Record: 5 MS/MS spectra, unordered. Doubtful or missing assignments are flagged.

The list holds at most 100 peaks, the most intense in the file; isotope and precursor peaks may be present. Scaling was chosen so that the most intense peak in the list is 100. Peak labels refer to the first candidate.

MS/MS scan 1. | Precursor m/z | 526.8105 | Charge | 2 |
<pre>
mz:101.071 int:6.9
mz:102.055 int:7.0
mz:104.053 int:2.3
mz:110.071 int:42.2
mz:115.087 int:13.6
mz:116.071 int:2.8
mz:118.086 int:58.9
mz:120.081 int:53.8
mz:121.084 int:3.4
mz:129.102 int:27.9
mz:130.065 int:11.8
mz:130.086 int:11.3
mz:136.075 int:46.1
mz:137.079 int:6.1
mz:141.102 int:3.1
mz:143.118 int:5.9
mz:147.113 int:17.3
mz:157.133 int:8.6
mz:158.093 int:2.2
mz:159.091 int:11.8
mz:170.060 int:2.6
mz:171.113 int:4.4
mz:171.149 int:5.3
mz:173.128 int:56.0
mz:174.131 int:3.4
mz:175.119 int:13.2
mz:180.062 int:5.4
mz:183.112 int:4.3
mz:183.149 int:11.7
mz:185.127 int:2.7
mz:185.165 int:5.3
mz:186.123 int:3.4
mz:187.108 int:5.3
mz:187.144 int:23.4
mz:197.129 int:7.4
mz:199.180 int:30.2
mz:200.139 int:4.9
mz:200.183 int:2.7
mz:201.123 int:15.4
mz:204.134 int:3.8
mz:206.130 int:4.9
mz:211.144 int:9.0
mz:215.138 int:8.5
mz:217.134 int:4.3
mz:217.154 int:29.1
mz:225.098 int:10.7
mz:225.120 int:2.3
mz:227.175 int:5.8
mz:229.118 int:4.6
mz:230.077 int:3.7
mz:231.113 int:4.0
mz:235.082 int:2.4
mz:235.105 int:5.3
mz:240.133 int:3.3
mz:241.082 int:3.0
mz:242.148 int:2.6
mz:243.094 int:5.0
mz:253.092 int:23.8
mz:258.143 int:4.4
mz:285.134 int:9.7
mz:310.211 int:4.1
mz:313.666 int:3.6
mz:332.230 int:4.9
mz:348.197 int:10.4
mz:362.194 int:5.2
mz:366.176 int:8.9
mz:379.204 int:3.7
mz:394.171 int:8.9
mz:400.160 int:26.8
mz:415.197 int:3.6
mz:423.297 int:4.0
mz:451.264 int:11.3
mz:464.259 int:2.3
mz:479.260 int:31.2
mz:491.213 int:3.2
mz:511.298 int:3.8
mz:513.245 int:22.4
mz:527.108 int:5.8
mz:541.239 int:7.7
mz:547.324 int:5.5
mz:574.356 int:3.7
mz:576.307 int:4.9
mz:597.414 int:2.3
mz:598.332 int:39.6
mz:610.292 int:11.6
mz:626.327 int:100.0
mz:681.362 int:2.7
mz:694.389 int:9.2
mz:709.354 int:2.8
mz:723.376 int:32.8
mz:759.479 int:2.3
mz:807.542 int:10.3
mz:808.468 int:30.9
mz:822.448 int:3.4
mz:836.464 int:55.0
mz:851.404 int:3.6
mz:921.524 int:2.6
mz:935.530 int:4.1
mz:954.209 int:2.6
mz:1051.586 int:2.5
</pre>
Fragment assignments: 118.086 (y1), 217.154 (y2), 574.356 (y5), 227.175 (b2), 479.260 (b4), 240.133 (b4++), 626.327 (b5), 313.666 (b5++), 723.376 (b6), 362.194 (b6++), 836.464 (b7), 935.530 (b8), 921.524 (y8-H2O), 199.180 (a2), 451.264 (a4), 598.332 (a5), 808.468 (a7), 310.211 (int PLV), 366.176 (int IDH), 400.160 (int DHF), 513.245 (int IDHF), 110.071 (Imm-H), 120.081 (Imm-F), 121.084 (Imm-F isotope), 200.183 (a2 isotope)
Sequence: LIDHFPLVV
Reliability: strong
Could also be: -
Monoisotopic mass: 1051.6066 Da | Observed mass: 1051.606 Da

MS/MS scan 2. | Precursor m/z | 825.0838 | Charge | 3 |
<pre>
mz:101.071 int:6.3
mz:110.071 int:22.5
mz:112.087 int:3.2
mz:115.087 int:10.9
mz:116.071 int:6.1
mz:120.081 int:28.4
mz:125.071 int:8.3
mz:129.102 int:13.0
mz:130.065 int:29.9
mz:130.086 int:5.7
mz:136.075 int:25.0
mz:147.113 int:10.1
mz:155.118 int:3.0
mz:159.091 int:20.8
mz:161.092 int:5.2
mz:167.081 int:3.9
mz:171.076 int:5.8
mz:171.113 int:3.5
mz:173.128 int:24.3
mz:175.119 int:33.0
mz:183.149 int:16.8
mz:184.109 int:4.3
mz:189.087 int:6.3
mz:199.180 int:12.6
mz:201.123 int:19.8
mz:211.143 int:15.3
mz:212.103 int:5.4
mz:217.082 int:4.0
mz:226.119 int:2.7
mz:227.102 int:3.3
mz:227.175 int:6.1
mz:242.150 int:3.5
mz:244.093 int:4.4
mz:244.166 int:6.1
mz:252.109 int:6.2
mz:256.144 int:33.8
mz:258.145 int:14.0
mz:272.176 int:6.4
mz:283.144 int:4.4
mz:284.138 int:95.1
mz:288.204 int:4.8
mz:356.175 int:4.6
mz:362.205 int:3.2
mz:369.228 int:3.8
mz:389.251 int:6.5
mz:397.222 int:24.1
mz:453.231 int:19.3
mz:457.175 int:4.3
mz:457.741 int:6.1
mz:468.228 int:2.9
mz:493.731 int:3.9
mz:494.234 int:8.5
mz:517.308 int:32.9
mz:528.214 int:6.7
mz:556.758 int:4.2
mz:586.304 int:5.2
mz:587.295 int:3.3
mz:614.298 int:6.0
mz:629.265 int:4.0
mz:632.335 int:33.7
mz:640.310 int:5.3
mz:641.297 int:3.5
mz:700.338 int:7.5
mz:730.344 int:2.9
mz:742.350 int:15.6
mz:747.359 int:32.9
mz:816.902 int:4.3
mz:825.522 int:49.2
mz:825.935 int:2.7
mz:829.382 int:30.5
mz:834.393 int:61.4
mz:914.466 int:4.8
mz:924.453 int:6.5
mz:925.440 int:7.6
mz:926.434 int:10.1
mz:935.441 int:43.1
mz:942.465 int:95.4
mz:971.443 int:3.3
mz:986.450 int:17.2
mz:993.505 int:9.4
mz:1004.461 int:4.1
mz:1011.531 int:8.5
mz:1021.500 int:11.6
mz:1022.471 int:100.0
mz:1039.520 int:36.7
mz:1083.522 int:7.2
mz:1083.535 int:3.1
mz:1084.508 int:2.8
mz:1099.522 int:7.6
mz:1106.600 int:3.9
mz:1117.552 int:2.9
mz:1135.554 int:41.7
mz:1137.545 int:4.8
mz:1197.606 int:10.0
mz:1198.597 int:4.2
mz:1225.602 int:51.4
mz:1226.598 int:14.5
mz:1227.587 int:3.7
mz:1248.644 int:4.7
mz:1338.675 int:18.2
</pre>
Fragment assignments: none
Sequence: no confident match
Observed mass: 2472.230 Da

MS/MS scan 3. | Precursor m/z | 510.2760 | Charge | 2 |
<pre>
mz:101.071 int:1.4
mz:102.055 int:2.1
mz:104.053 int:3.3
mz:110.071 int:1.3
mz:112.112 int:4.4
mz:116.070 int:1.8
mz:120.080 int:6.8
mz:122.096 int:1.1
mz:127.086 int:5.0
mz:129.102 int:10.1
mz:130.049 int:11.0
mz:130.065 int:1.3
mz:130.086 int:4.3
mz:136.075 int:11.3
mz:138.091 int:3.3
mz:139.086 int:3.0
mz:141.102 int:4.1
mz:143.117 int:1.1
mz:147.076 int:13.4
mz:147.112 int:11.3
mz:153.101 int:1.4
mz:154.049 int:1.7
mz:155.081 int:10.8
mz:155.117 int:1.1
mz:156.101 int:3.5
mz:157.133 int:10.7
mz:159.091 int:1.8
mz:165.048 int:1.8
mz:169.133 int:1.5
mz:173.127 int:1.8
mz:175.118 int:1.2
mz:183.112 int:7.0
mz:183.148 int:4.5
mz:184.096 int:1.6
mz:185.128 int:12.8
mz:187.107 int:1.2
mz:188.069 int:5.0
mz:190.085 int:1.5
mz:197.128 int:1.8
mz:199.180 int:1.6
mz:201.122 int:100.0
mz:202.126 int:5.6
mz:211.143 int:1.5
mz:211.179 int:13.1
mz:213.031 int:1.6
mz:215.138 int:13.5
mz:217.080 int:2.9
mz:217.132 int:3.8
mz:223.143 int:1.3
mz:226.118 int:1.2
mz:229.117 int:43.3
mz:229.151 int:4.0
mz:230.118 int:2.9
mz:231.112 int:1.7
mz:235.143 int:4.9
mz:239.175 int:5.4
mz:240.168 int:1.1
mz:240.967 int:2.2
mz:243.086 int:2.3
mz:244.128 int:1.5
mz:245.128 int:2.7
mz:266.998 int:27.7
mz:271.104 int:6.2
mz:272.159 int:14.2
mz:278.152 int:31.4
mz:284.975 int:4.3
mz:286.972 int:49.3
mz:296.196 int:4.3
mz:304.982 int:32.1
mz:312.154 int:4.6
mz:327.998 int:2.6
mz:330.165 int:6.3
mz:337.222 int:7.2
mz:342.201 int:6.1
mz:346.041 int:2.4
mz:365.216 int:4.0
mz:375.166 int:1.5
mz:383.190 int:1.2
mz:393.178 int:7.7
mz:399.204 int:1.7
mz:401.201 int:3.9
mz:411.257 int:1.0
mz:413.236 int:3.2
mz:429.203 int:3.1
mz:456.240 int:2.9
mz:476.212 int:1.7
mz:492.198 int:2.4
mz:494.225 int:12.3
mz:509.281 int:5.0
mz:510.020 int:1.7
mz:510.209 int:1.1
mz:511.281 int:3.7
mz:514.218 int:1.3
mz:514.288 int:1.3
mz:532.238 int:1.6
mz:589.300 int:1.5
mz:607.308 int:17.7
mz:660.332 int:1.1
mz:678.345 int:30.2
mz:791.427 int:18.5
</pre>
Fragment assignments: 147.112 (y1), 278.152 (y2), 393.178 (y3), 494.225 (y4), 607.308 (y5), 678.345 (y6), 791.427 (y7), 229.117 (b2), 342.201 (b3), 413.236 (b4), 129.102 (y1-H2O), 130.086 (y1-NH3), 375.166 (y3-H2O), 476.212 (y4-H2O), 589.300 (y5-H2O), 660.332 (y6-H2O), 201.122 (a2), 157.133 (int LA-CO), 185.128 (int LA), 197.128 (int LT-H2O), 215.138 (int LT), 217.080 (int TD), 312.154 (int LTD-H2O), 330.165 (int LTD), 401.201 (int ALTD), 104.053 (Imm-M), 202.126 (a2 isotope), 230.118 (b2 isotope)
Sequence: DLLALTDMK
Reliability: very strong
Could also be: -
Monoisotopic mass: 1018.5369 Da | Observed mass: 1018.537 Da

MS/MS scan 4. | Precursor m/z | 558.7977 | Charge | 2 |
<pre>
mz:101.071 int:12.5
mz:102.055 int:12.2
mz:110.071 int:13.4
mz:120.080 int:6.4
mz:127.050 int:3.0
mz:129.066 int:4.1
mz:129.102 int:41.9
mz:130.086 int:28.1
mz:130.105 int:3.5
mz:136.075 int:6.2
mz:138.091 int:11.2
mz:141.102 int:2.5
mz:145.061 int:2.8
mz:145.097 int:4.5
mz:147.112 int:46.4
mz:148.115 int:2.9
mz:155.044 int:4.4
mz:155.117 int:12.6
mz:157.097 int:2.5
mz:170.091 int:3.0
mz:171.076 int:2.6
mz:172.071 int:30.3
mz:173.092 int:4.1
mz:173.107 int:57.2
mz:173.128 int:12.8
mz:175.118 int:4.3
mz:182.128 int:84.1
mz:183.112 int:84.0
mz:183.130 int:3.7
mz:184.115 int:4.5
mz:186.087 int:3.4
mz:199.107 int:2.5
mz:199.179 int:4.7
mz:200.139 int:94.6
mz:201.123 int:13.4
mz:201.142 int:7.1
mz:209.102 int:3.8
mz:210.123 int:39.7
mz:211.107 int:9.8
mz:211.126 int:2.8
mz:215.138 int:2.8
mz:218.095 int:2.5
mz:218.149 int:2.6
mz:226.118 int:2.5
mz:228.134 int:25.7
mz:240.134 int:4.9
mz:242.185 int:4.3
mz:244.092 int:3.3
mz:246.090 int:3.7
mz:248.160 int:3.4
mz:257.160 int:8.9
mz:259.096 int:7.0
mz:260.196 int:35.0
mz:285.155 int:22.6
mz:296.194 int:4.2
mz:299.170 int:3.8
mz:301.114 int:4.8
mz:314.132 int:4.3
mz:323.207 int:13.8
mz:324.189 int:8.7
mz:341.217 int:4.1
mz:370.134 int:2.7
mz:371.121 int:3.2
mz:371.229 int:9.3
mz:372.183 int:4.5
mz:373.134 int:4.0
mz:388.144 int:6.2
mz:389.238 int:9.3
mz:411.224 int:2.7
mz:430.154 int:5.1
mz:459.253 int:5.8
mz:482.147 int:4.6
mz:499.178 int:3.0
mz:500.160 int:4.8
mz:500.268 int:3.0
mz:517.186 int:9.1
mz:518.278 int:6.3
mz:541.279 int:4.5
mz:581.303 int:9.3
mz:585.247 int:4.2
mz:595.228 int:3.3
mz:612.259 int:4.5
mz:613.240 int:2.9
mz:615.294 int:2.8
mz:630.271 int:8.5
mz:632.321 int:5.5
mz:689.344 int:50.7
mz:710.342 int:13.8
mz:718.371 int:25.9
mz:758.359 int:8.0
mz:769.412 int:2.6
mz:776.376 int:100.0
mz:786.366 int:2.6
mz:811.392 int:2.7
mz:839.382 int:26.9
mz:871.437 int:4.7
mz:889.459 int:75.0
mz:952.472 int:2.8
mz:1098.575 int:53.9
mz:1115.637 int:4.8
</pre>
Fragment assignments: none
Sequence: unknown
Observed mass: 1115.581 Da

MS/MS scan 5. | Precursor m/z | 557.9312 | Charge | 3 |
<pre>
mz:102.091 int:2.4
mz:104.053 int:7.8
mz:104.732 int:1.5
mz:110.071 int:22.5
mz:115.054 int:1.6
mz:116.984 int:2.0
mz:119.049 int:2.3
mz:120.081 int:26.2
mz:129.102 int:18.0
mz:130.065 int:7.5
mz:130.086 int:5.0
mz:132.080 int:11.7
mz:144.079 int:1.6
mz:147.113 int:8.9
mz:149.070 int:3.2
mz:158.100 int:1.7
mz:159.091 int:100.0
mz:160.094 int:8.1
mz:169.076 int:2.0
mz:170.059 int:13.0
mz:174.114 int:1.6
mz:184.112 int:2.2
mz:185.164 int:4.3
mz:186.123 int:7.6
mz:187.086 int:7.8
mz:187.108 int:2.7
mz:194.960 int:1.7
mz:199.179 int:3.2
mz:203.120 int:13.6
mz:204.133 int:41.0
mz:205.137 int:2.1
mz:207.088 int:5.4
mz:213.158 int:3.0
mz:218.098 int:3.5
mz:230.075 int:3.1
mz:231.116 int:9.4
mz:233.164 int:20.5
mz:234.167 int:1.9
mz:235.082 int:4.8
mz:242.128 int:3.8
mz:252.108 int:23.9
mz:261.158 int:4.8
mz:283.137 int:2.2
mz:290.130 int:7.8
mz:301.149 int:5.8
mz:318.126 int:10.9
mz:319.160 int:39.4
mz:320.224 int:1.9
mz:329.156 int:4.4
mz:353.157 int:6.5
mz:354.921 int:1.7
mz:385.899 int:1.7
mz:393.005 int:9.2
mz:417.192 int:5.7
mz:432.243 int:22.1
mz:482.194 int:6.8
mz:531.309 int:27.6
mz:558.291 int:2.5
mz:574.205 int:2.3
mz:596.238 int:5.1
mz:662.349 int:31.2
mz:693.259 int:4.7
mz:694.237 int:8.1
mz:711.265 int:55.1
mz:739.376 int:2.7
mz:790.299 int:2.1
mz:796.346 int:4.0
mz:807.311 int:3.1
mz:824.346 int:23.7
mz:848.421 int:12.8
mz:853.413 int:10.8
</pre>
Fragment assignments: 147.113 (y1), 204.133 (y2), 319.160 (y3), 432.243 (y4), 531.309 (y5), 662.349 (y6), 848.421 (y7), 252.108 (b2), 353.157 (b3), 596.238 (b5), 711.265 (b6), 824.346 (b7), 129.102 (y1-H2O), 130.086 (y1-NH3), 186.123 (y2-H2O), 187.108 (y2-NH3), 301.149 (y3-H2O), 235.082 (b2-NH3), 693.259 (b6-H2O), 694.237 (b6-NH3), 807.311 (b7-NH3), 185.164 (int VI-CO), 203.120 (int MV-CO), 213.158 (int VI), 231.116 (int MV), 290.130 (int WM-CO), 318.126 (int WM), 417.192 (int WMV), 104.053 (Imm-M), 110.071 (Imm-H), 159.091 (Imm-W), 160.094 (Imm-W isotope), 205.137 (y2 isotope)
Sequence: HNTAD(cam)DLWMVIDGK
Reliability: moderate
Could also be: -
Observed mass: 1670.772 Da

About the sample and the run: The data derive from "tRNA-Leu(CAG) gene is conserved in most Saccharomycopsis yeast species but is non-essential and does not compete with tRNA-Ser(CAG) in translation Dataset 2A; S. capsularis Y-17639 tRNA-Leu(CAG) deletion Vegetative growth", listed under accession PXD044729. Organism(s): Saccharomycopsis capsularis. Proteins were subjected to digestion with trypsin. Data acquired on Q Exactive. Note that fragments of known charge are reported as if singly charged.